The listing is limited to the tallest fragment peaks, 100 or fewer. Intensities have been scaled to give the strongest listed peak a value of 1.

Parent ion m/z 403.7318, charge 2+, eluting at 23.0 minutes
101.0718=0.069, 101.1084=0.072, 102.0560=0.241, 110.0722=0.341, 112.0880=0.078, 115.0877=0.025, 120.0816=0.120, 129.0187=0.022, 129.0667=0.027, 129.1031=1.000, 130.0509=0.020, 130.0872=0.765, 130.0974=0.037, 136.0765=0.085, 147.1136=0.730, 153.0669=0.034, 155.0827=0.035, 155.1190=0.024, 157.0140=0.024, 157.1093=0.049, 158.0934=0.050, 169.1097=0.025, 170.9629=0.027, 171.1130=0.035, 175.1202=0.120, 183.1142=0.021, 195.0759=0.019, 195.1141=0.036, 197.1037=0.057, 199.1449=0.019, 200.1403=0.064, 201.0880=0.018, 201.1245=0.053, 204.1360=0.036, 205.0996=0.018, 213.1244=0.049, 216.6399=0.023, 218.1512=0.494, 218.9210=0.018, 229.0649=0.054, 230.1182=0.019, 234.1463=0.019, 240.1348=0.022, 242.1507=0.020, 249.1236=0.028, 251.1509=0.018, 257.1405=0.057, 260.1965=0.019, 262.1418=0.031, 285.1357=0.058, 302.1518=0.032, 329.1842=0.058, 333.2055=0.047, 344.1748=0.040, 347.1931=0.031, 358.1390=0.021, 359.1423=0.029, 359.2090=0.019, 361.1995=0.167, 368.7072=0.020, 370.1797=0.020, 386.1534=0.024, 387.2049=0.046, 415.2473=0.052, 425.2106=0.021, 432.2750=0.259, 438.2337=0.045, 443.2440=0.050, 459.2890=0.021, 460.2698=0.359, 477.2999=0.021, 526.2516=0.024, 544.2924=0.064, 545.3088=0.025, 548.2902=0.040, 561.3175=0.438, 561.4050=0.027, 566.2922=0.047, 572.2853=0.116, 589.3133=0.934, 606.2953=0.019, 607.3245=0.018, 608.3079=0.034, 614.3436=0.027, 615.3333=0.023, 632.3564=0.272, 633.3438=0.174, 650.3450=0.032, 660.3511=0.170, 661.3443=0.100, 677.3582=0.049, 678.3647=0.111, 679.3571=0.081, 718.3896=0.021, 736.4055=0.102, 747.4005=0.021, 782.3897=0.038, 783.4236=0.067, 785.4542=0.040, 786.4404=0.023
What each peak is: 147.1136 y1 +K, 218.1512 y2 +A, 347.1931 y3 +E, 361.1995 b3 +RGF, 460.2698 b4 +V, 589.3133 b5 +E, 660.3511 b6 +A, 129.1031 y1-H2O, 130.0872 y1-NH3, 200.1403 y2-H2O, 201.1245 y2-NH3, 329.1842 y3-H2O, 197.1037 b2-NH3, 344.1748 b3-NH3, 443.2440 b4-NH3, 572.2853 b5-NH3, 333.2055 a3, 432.2750 a4, 561.3175 a5, 632.3564 a6, 201.0880 EA internal, 205.0996 GF internal, 101.1084 imm(K), 102.0560 imm(E), 112.0880 imm(R-NH3), 120.0816 imm(F)
Assignment: RGFVEAK
Probability correct: 99%
PTMs: none | Molecular formula: C36H59N11O10 | Calculated mass: 805.4446 Da | Precursor mass error: +5.5 ppm | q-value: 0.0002 | Measured neutral mass: 805.449 Da

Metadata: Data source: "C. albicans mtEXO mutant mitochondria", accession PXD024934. Origin (species): Candida albicans. Sample conditions: material: isolated mitochondria; extract: FASP trypsin digest. The proteins underwent trypsin digestion. The instrument in this experiment was LTQ Orbitrap Elite; ions were fragmented by HCD.